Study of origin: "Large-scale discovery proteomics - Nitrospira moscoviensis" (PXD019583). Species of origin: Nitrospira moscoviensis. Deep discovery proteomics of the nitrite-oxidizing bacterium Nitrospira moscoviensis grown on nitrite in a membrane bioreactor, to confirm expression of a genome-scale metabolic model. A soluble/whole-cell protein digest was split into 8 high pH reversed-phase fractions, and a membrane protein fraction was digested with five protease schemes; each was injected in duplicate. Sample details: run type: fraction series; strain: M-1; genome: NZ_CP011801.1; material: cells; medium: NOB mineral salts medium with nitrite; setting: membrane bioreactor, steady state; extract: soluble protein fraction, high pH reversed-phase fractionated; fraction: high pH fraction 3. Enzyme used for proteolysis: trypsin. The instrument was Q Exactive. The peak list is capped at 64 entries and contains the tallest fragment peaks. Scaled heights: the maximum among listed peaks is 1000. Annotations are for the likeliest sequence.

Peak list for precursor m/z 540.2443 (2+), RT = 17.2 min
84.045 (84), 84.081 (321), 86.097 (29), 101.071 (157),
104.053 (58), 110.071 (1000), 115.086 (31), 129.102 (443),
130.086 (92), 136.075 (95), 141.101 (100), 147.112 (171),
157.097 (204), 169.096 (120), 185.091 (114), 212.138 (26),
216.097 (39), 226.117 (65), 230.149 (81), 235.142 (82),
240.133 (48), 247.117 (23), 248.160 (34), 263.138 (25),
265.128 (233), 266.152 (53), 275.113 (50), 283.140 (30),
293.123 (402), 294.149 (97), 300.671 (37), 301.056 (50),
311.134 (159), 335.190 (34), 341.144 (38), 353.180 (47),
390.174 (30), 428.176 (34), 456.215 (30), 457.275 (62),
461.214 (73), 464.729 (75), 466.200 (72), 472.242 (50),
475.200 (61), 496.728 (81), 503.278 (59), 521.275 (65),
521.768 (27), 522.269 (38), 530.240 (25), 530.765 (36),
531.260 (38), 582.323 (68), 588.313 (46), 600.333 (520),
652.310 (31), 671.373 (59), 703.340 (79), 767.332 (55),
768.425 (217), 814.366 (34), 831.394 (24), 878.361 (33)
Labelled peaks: 147.112: y1 +K; 294.149: y2 +M(ox); 521.275: y5 +GAV; 652.310: y6 +M; 767.332: y7 +D; 496.728: y9(2+) +PQ; 185.091: b2 +SP; 428.176: b4 +QD; 129.102: y1-H2O; 130.086: y1-NH3; 230.149: y2-CH4SO; 457.275: y5-CH4SO; 588.313: y6-CH4SO; 703.340: y7-CH4SO; 831.394: y8-CH4SO; 878.361: y8-NH3; 464.729: y9-CH4SO(2+); 157.097: a2; 84.045: Imm-Q-NH3; 84.081: Imm-K-NH3; 101.071: Imm-Q; 104.053: Imm-M
Putative peptide: SPQDMGAVM(ox)K (confident, 98%)
PTMs: oxidation on M9 | Intensity explained: 36% | Bonds covered: 7 of 9 | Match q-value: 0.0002 | Species: Nitrospira moscoviensis